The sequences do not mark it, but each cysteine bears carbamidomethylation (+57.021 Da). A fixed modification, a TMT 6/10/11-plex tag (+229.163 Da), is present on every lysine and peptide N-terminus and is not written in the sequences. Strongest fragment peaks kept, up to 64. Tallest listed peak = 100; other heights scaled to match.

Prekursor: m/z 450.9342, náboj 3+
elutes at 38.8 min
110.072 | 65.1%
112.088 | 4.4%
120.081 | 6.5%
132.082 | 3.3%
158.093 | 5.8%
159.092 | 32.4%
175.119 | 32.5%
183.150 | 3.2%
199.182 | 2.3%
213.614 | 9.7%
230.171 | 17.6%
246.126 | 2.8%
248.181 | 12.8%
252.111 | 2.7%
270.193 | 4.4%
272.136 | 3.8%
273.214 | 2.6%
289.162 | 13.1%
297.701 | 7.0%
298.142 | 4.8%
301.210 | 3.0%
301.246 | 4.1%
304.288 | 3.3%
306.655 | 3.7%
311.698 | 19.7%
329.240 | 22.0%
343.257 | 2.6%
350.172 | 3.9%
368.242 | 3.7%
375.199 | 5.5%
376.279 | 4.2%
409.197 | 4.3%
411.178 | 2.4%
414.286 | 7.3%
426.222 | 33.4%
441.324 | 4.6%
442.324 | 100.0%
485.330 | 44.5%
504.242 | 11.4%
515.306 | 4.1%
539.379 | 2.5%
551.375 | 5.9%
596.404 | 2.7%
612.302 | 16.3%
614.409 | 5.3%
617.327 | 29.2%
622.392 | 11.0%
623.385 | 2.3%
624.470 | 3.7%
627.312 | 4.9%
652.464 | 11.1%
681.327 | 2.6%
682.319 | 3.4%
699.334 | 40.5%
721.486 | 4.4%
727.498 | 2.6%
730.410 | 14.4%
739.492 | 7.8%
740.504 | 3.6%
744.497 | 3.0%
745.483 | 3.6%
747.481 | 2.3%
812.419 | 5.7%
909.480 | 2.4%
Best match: VLPLSWHNR 99%
Molecular formula: C60[13C]4H100N17[15N]O14 | Calculated mass: 1349.7771 Da | Error: +2.7 ppm | Share of listed intensity explained: 65% | Protein match: Lactadherin (Mfge8, P70490) | Position in protein: 409-417 | Precursor neutral mass: 1349.781 Da | Order not fixed by the main ion series: none
Fragment ions: 110.07: imm(H); 112.09: imm(R-17); 158.09: y1-17; 159.09: imm(W); 175.12: y1; 213.61: y3^2; 230.17: tag ion; 252.11: internal-HN; 272.14: y2-17; 289.16: y2; 298.14: y4-17^2; 301.25: a1; 306.66: y4^2; 329.24: b1; 350.17: y5^2; 409.20: y3-17; 411.18: internal-SWH; 426.22: y3; 442.32: b2; 539.38: b3; 612.30: y4; 624.47: a4; 652.46: b4; 681.33: y5-18; 699.33: y5; 721.49: b5-18; 739.49: b5; 812.42: y6; 909.48: y7
Probable second peptide in the scan: ALAHLLEAER, 3+, precursor 451.27. Ions: 375.20: y3; 485.33: b3; 504.24: y4; 617.33: y5; 622.39: b4; 730.41: y6

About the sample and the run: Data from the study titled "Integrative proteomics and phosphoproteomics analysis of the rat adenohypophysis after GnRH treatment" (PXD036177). The biological source of the sample is Rattus norvegicus. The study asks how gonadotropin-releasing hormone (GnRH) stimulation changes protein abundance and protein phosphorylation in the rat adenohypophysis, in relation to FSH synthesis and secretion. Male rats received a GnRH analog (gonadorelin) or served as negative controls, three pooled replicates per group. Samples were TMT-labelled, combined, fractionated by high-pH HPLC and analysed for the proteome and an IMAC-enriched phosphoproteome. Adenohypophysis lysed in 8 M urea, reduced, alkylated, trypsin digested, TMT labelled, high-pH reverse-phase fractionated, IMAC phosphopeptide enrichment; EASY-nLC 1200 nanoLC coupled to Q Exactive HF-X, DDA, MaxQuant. The sample: material: adenohypophysis; multiplexed conditions: negative control and GnRH (gonadorelin) treated. Protease used: trypsin. Fragmentation: HCD.